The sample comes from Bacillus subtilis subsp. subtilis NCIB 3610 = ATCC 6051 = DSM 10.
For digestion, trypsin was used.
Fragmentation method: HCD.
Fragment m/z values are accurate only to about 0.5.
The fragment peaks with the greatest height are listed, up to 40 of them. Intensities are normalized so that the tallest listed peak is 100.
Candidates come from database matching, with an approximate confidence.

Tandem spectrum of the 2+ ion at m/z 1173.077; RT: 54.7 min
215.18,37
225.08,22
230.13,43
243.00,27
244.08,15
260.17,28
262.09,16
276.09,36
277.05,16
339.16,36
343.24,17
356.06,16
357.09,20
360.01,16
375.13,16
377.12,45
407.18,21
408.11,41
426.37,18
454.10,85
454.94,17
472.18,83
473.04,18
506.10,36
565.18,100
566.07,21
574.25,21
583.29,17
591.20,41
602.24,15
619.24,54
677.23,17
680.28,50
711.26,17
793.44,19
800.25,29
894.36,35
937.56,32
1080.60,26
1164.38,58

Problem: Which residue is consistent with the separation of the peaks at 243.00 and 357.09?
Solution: Taking the difference yields 114.09, in agreement with asparagine (N), residue mass 114.04.

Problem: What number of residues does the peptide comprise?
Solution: Peptide length = 19 residues.

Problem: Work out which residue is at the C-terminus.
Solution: K = lysine.

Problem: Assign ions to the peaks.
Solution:
260.17  y(2)
407.18  y(3)
565.18  y(5)
680.28  y(6)
793.44  y(7)
894.36  y(8)
1080.60  y(9)
937.56  y(15)(2+)
243.00  b(2)
357.09  b(3)
472.18  b(4)
619.24  b(5)
225.08  b(2)-H2O
339.16  b(3)-H2O
454.10  b(4)-H2O
602.24  b(5)-NH3
215.18  a(2)
591.20  a(5)
1164.38  parent-H2O(2+)
454.94  b(4)-H2O M+1
473.04  b(4) M+1
566.07  y(5) M+1

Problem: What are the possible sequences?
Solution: EINDFKPEEYWTIDGTFLK (confidence 0.99)

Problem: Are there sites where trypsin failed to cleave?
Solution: No.

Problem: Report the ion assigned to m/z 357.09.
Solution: That peak, m/z 357.09, is b(3): the first 3 residues (EIN), charge 1+.

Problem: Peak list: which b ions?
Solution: b2, b3, b4 and b5.

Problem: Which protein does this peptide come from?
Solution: DNA topoisomerase 1 (topA, P39814), residues 181 to 199.